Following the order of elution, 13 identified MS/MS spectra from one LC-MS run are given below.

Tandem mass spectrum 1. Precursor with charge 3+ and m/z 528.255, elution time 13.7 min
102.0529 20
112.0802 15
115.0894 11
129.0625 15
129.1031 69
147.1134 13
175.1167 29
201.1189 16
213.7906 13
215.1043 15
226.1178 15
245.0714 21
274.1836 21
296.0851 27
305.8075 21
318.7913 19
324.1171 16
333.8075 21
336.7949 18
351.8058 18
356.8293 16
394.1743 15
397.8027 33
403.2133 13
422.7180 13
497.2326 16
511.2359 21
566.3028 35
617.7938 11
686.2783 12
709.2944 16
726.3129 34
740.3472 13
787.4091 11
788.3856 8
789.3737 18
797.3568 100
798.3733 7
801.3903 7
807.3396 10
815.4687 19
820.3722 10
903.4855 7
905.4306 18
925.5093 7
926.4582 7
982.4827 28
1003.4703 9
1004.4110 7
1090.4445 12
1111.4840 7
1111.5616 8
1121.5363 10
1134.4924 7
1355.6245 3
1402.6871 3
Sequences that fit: {"KVDEEGKAC[+57.0215]YEVR": 0.99}
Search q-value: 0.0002
Labelled peaks: Imm-E (102.0529); y1 (175.1167); y2 (274.1836); y4 (566.3028); y5-NH3 (709.2944); y5 (726.3129); y6 (797.3568); y8 (982.4827)

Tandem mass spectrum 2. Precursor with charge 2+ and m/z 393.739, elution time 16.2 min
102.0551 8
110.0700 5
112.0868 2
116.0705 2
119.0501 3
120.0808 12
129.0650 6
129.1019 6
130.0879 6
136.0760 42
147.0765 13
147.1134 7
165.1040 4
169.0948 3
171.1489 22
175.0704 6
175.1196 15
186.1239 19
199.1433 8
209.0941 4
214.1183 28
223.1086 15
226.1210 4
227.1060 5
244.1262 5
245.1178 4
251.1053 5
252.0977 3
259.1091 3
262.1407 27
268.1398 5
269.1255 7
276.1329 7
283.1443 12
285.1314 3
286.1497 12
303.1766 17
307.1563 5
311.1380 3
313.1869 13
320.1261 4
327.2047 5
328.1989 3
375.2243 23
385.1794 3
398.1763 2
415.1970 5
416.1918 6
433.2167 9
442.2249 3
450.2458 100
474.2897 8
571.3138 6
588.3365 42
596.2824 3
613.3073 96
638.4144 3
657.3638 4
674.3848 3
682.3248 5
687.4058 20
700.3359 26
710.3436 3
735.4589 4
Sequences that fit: {"VVNVIDK": 0.99}
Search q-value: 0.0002
Labelled peaks: y1-H2O (129.1019); y1-NH3 (130.0879); y1 (147.1134); a2 (171.1489); b2 (199.1433); y2-H2O (244.1262); y2-NH3 (245.1178); y2 (262.1407); b3 (313.1869); internal NVI (327.2047); y3 (375.2243); y4 (474.2897); y5-NH3 (571.3138); y5 (588.3365); y6 (687.4058)

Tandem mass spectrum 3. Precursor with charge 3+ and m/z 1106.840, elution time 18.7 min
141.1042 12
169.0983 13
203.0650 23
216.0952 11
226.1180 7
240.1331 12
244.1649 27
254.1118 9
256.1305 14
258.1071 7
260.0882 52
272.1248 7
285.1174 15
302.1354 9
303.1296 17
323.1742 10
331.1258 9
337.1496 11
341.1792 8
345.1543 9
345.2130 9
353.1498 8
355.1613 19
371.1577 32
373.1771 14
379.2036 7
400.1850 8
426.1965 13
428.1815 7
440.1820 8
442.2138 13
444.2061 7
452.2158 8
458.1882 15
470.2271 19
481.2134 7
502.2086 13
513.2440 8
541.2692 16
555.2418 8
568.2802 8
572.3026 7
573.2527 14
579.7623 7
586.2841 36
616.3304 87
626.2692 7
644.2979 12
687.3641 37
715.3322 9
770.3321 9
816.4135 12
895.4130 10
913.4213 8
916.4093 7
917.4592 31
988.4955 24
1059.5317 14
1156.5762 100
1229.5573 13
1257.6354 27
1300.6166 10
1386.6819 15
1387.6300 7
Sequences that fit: {"SDGAPASDSKPSSTEAAASSQETPAATEAPSSTPK": 0.90}
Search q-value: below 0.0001
Labelled peaks: internal AP-CO (141.1042); internal AP (169.0983); b2 (203.0650); internal GAP (226.1180); internal APA (240.1331); y2 (244.1649); internal PSS-H2O (254.1118); internal PAS (256.1305); internal QE (258.1071); b3 (260.0882); internal PSS (272.1248); internal TEA (302.1354); a4 (303.1296); b4 (331.1258); y3 (345.2130); internal PASD (371.1577); a5 (400.1850); b5 (428.1815); internal PASDS (458.1882); internal PAATE (470.2271); b6-H2O (481.2134); internal PSSTEA (573.2527); internal PASDSK (586.2841); y6 (616.3304); y7 (687.3641); y8 (816.4135); b10 (916.4093); y9 (917.4592); y10 (988.4955); y11 (1059.5317); y12 (1156.5762); y13 (1257.6354); y27-H2O^2+ (1300.6166); y14 (1386.6819)

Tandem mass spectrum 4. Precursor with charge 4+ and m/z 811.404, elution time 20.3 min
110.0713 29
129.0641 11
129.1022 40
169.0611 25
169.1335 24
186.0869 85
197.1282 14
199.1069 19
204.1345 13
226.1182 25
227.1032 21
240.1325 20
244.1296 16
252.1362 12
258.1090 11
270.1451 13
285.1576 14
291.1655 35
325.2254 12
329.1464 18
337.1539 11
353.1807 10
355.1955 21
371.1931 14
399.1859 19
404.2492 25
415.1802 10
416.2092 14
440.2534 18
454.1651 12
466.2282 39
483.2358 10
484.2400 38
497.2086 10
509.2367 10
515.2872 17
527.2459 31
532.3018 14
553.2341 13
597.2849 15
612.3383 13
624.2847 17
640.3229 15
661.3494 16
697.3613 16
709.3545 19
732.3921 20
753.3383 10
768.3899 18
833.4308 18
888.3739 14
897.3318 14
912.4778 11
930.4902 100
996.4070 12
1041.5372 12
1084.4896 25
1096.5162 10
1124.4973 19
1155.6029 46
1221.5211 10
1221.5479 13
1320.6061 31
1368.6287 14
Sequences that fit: {"GQVPVKDQEASNDHVPEKEPQPTAEQLSGK": 0.90}
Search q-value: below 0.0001
Labelled peaks: Imm-H (110.0713); y1-H2O (129.1022); b2-NH3 (169.0611); b2 (186.0869); y2 (204.1345); internal PTA (270.1451); b3 (285.1576); y3 (291.1655); internal PVK (325.2254); internal QEA (329.1464); internal EQL-H2O (353.1807); internal PEK (355.1955); internal EQL (371.1931); internal PTAE (399.1859); y4 (404.2492); internal SNDH (454.1651); internal PEKE (484.2400); y5-NH3 (515.2872); internal PTAEQ (527.2459); y5 (532.3018); y6 (661.3494); internal PEKEPQ (709.3545); y7 (732.3921); b14^2+ (753.3383); y8 (833.4308); y9-H2O (912.4778); y9 (930.4902); y10-NH3 (1041.5372); y11 (1155.6029); b13 (1368.6287)

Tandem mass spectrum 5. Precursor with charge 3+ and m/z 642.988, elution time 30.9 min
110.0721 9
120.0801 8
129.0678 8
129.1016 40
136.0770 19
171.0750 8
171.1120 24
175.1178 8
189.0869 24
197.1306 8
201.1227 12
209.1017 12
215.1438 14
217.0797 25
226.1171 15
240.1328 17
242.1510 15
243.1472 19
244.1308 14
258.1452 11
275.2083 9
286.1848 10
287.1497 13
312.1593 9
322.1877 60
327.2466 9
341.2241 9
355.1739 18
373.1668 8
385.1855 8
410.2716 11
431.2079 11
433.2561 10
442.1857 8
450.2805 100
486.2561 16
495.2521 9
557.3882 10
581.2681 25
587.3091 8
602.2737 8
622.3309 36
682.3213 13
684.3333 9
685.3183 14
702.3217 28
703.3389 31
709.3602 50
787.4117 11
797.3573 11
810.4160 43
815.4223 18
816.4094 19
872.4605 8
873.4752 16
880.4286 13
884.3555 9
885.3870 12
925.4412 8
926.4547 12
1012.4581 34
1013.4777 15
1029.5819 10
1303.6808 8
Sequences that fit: {"TDLEKDIVSDTSGDFRK at M+1": 0.90}
Labelled peaks: Imm-F (120.0801); y1-H2O (129.1016); a2 (189.0869); b2 (217.0797); y2-NH3 (286.1848); b3-H2O (312.1593); y3-NH3 (433.2561); y3 (450.2805); internal DLEK (486.2561); b5 (587.3091); y5 (622.3309); b6-H2O (684.3333); b6 (702.3217); y6 (709.3602); y7 (810.4160); b7 (815.4223); y8 (925.4412); y9 (1012.4581)

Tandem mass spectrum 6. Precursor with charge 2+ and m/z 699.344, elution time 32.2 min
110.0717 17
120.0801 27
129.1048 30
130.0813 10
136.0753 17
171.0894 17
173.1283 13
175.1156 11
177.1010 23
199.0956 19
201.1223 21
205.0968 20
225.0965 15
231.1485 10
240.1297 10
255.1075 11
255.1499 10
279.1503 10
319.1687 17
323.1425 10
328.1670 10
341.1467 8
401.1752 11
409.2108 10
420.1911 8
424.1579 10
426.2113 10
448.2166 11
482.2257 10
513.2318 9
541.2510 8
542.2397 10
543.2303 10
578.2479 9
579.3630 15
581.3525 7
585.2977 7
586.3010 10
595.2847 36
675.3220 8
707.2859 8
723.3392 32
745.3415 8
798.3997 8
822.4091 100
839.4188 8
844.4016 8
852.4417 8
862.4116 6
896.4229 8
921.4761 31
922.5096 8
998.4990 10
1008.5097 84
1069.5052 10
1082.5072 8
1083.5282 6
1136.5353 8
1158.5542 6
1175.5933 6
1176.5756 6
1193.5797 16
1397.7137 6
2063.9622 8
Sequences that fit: {"GFGQSVVQFEGSR": 0.99}
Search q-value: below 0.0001
Labelled peaks: Imm-F (120.0801); y1 (175.1156); a2 (177.1010); b2 (205.0968); y3 (319.1687); y4 (448.2166); y5-NH3 (578.2479); y5 (595.2847); y6 (723.3392); y7 (822.4091); y8 (921.4761); y9 (1008.5097); b11 (1136.5353); y11-H2O (1175.5933); y11-NH3 (1176.5756); y11 (1193.5797)

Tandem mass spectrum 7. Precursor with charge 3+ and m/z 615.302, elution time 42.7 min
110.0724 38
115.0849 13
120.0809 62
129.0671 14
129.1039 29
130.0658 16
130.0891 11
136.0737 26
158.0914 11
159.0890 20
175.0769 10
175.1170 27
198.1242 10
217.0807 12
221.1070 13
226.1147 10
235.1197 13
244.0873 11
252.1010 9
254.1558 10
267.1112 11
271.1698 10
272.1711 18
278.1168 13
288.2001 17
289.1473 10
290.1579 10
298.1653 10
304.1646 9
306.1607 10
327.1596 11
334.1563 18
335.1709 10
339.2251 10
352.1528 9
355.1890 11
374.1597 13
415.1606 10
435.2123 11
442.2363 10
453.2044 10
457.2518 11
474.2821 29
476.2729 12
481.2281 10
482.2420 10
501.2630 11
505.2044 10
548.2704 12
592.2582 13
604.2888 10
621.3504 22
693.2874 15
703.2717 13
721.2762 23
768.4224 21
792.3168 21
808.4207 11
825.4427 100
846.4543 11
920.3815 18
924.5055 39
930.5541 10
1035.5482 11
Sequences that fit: {"KC[+57.0215]TDSEAQVGFFWLR": 0.90}
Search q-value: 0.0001
Labelled peaks: Imm-F (120.0809); y1-NH3 (158.0914); Imm-W (159.0890); y1 (175.1170); internal TD (217.0807); y2 (288.2001); internal VGF (304.1646); internal FW-CO (306.1607); internal FW (334.1563); y3-NH3 (457.2518); y3 (474.2821); b4 (505.2044); y4 (621.3504); a6 (693.2874); b6-H2O (703.2717); b6 (721.2762); y5 (768.4224); b7 (792.3168); y6-NH3 (808.4207); y6 (825.4427); b8 (920.3815); y7 (924.5055); y8-NH3 (1035.5482)

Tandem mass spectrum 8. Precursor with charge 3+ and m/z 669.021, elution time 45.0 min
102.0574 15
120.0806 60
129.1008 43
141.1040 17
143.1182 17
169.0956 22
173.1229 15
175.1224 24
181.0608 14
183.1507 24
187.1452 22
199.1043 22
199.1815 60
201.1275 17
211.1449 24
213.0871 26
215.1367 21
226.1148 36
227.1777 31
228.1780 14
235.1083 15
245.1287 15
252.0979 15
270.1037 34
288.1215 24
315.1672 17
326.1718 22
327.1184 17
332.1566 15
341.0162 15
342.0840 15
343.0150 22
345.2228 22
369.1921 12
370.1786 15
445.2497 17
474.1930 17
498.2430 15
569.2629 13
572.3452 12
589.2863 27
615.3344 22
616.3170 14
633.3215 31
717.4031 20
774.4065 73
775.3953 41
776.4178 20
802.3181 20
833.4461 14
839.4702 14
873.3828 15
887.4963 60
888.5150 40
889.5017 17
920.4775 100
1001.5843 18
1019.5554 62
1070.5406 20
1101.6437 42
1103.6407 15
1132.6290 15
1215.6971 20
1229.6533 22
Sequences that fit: {"ESALLFDPLVSSISNKER": 0.90}
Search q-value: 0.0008
Labelled peaks: Imm-F (120.0806); y1 (175.1224); b3-H2O (270.1037); b3 (288.1215); internal ISN (315.1672); internal DPL (326.1718); y11^2+ (615.3344); y5-NH3 (616.3170); y5 (633.3215); y7 (833.4461); y8 (920.4775); y9 (1019.5554); y10 (1132.6290)

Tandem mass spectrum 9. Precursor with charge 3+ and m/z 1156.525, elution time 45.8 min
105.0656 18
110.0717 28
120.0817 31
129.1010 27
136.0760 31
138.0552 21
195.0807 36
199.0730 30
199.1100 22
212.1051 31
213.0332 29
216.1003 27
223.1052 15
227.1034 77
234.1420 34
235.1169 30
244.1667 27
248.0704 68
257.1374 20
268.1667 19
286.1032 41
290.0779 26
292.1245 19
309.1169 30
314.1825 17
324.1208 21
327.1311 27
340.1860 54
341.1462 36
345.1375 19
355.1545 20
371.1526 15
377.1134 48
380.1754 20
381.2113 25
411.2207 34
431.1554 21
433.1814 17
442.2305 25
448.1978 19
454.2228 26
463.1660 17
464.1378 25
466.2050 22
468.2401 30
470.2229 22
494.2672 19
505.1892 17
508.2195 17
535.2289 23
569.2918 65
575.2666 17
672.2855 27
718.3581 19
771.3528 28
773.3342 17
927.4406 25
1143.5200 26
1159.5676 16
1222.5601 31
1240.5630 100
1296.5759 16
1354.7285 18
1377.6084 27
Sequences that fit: {"SC[+57.0215]ESQYSINPELATLSYFHPSEGVSDTSFSK": 0.90}
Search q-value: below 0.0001
Labelled peaks: Imm-H (110.0717); Imm-F (120.0817); y1-H2O (129.1010); Imm-Y (136.0760); y2 (234.1420); b2 (248.0704); internal ESQ-H2O (327.1311); internal PEL (340.1860); internal NPE (341.1462); internal ESQ (345.1375); internal PSEG (371.1526); b3 (377.1134); y3 (381.2113); internal PELA (411.2207); internal YFH (448.1978); b4 (464.1378); y4 (468.2401); internal PSEGV (470.2229); internal SYFH (535.2289); y5 (569.2918); y7 (771.3528); y9 (927.4406); y11 (1143.5200); y12-H2O (1222.5601); y12 (1240.5630); y13 (1377.6084)

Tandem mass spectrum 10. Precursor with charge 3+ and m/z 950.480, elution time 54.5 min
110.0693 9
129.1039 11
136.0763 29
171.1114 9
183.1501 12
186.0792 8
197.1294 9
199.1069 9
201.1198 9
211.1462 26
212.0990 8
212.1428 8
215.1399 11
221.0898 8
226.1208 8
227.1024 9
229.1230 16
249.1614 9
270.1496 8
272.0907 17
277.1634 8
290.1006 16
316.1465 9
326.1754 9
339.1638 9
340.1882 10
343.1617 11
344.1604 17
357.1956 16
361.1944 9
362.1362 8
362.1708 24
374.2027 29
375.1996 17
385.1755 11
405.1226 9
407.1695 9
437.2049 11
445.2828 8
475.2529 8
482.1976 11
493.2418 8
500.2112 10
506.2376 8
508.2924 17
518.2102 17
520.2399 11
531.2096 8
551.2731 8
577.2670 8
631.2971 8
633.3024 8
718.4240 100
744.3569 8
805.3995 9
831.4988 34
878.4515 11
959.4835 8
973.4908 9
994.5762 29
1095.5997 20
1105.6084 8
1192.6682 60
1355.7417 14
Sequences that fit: {"LDSSDIYNELKDTYPTYLPLYVAR": 0.90}
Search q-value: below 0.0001
Labelled peaks: Imm-Y (136.0763); a2 (201.1198); internal DSS (290.1006); b3 (316.1465); internal TYP-H2O (344.1604); internal TYP (362.1708); b4-H2O (385.1755); internal DSSD (405.1226); internal PTYL (475.2529); y4 (508.2924); b5 (518.2102); internal IYNE (520.2399); b6 (631.2971); y6 (718.4240); y7 (831.4988); y8 (994.5762); y9 (1095.5997); y10 (1192.6682); y11 (1355.7417)

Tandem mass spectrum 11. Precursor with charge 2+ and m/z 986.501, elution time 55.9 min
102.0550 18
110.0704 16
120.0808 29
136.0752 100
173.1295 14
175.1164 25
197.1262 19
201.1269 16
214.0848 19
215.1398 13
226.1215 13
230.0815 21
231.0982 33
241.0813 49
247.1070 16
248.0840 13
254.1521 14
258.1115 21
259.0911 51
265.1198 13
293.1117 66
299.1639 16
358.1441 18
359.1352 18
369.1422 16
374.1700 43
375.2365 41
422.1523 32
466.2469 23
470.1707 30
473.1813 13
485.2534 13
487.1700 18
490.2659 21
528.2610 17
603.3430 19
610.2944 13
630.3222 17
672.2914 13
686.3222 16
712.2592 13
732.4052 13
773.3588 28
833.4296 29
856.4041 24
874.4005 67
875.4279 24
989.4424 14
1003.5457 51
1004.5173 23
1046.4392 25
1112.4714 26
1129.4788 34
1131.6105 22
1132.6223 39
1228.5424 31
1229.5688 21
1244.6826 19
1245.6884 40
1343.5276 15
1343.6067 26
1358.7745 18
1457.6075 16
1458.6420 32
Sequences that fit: {"NDQEQLLQGITELDISR": 0.99}
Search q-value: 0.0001
Labelled peaks: Imm-E (102.0550); y1 (175.1164); b2 (230.0815); y3 (375.2365); b4 (487.1700); y4 (490.2659); y5 (603.3430); y7 (833.4296); y9 (1003.5457); y10 (1131.6105); y11 (1244.6826)

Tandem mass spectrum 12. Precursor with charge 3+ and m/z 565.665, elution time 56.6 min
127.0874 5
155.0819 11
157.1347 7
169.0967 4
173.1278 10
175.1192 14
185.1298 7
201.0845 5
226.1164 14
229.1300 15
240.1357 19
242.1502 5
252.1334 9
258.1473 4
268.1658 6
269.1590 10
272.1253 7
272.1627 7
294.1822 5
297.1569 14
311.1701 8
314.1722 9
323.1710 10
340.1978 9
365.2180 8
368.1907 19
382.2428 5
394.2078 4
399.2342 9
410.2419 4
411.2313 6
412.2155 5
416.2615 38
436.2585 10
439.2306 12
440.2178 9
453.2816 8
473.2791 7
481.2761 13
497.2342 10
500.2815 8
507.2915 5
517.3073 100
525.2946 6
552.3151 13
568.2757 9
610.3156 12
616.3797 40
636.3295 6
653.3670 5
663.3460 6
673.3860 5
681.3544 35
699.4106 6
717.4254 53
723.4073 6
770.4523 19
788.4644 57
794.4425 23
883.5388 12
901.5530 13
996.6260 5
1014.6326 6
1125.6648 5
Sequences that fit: {"LAGPAAAELLATVTGIAR": 0.99}
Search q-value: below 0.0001
Labelled peaks: internal GP-CO (127.0874); internal GP (155.0819); a2 (157.1347); internal PA (169.0967); y1 (175.1192); b2 (185.1298); y2-NH3 (229.1300); internal PAA (240.1357); b3 (242.1502); internal VTG (258.1473); internal AAE (272.1253); internal ATV (272.1627); internal AGPA (297.1569); internal PAAA (311.1701); internal AEL (314.1722); a5 (382.2428); y4-NH3 (399.2342); b5 (410.2419); y4 (416.2615); internal PAAAE (440.2178); a6 (453.2816); b6 (481.2761); y5-NH3 (500.2815); y5 (517.3073); b7 (552.3151); y6 (616.3797); a8 (653.3670); b8-H2O (663.3460); b8 (681.3544); y7-H2O (699.4106); y7 (717.4254); y8-H2O (770.4523); y8 (788.4644); b9 (794.4425); y9-H2O (883.5388); y9 (901.5530); y10-H2O (996.6260); y10 (1014.6326); y11-H2O (1125.6648)

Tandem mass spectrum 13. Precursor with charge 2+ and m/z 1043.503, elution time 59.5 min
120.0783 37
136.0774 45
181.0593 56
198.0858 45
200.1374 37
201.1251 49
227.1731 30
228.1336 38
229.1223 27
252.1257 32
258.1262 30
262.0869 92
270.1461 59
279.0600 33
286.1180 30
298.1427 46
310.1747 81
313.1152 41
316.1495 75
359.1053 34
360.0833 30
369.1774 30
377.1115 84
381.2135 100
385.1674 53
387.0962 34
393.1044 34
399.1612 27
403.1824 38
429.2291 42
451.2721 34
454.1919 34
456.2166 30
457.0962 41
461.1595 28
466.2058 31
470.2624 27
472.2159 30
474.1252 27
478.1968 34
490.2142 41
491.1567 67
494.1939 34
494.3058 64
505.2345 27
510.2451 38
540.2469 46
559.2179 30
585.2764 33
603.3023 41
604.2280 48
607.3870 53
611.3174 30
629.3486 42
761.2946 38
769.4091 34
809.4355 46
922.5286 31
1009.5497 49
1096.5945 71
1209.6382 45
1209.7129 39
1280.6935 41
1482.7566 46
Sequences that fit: {"NM[+15.9949]DNLDSALSSLSDLLAYK": 0.99}
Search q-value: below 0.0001
Labelled peaks: Imm-Y (136.0774); b2-CH4SO (198.0858); b2 (262.0869); y2 (310.1747); b3-CH4SO (313.1152); internal LDS (316.1495); b3-H2O (359.1053); b3-NH3 (360.0833); b3 (377.1115); y3 (381.2135); internal SLSD (403.1824); b4-NH3 (474.1252); b4 (491.1567); y4 (494.3058); b5 (604.2280); y5 (607.3870); y7 (809.4355); y8 (922.5286); y9 (1009.5497); y10 (1096.5945); y12 (1280.6935); y14 (1482.7566)

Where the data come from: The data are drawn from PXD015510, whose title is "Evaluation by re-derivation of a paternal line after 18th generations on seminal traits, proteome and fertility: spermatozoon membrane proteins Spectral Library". The sample material stems from Oryctolagus cuniculus cuniculus. The study asks whether 18 generations of selection for daily growth in a paternal rabbit line changed seminal traits, seminal plasma and sperm proteome, and fertility, comparing two groups re-derived from vitrified embryos. This dataset is the spectral library for spermatozoon membrane proteins, built from a pool of all membrane samples. Sample conditions: strain: paternal line R; material: spermatozoa. The enzyme used for digestion was trypsin. Recorded on TripleTOF 5600.